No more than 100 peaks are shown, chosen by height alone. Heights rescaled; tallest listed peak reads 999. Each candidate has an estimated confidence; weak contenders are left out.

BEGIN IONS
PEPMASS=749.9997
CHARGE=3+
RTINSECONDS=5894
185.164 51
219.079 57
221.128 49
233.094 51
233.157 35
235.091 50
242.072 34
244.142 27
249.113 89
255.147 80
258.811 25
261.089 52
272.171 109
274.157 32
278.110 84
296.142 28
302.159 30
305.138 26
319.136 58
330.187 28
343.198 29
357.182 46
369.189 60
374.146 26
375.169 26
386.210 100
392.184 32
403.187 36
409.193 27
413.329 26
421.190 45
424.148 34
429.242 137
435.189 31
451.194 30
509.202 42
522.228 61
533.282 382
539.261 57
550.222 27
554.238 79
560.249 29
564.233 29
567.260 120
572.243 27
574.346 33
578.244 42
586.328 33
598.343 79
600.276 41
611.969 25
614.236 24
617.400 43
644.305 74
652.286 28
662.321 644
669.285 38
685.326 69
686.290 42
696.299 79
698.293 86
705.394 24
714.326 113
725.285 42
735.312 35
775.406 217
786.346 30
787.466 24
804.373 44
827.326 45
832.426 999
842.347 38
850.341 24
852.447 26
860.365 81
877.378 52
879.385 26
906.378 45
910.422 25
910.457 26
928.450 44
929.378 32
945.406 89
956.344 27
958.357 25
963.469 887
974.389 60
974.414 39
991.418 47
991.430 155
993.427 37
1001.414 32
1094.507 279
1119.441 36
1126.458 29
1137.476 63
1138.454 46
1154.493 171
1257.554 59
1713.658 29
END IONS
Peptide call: FTGNFFYNYMMGIEFNPR
Conf.: confident, 99%
Modified residues: none
Chemical formula: C106H142N24O27S2
Calculated monoisotopic mass: 2246.9918 Da
Share of listed intensity explained: 63%
Bonds covered: 12 of 17
Protein: 7-dehydrocholesterol reductase (Dhcr7, Q9Z2Z8)
Stretches of unproven order: F1-F5, P17-R18
Labelled peaks: 832.426 y7; 963.469 y8; 662.321 y5; 533.282 y4; 1094.507 y9; 775.406 y6; 1154.493 b9; 991.430 b8; 567.260 b5; 714.326 b6; 272.171 y2; 386.210 y3; 278.110 int YN; 860.365 b7-NH3; 255.147 y2-NH3; 696.299 b6-H2O; 644.305 y5-H2O; 1137.476 b9-NH3; 369.189 y3-NH3; 1257.554 y10; 319.136 int GNF; 539.261 a5; 877.378 b7; 221.128 a2; 974.414 b8-NH3; 550.222 b5-NH3

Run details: The sample material stems from Rattus norvegicus. Experimental condition: strain: Sprague-Dawley; material: liver tissue. The enzyme used for digestion was trypsin. The instrument was impact II.